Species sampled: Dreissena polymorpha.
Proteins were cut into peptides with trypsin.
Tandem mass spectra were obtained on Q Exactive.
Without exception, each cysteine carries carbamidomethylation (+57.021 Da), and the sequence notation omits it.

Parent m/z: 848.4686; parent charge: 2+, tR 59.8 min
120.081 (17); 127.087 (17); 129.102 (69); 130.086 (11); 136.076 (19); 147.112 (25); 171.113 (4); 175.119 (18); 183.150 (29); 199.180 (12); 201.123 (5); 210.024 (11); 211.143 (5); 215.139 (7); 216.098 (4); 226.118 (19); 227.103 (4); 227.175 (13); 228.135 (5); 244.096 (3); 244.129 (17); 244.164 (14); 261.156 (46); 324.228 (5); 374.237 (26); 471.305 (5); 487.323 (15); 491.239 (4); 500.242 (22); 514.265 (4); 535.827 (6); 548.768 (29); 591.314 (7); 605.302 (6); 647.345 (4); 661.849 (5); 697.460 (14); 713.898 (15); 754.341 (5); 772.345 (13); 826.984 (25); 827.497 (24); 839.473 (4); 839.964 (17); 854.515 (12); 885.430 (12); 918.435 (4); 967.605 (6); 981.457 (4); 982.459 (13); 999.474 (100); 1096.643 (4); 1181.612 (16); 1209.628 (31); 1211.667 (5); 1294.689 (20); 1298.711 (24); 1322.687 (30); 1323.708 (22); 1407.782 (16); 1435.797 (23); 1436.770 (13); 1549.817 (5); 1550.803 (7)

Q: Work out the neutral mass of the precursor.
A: By the relation M = (m/z − 1.00728) × 2, M is 1694.923 Da.

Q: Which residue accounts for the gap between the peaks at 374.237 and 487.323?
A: The gap is 113.086, which matches leucine or isoleucine (L/I), residue mass 113.084.

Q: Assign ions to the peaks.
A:
  147.112 y1
  261.156 y2
  374.237 y3
  487.323 y4
  697.460 y6
  514.265 b4
  772.345 b6
  885.430 b7
  999.474 b8
  500.242 b8++
  548.768 b9++
  605.302 b10++
  1322.687 b11
  661.849 b11++
  1549.817 b13
  129.102 y1-H2O
  130.086 y1-NH3
  244.129 y2-NH3
  1436.770 y12-NH3
  754.341 b6-H2O
  981.457 b8-H2O
  982.459 b8-NH3
  491.239 b8-H2O++
  215.139 a2
  1294.689 a11
  839.964 precursor-NH3++
  183.150 internal PI-CO
  199.180 internal IL-CO
  211.143 internal PI
  227.175 internal IL
  228.135 internal LN
  324.228 internal PIL

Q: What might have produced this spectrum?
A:
1. ELDREELNPILLNK	99%

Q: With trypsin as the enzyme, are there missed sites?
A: Cleavage did not occur after R4; the total is 1.

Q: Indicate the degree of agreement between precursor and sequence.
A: A theoretical m/z of 848.4674 puts the error at +1.4 ppm.

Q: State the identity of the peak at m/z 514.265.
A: The identity of the m/z 514.265 peak is b4: the first 4 residues (ELDR), charge 1+.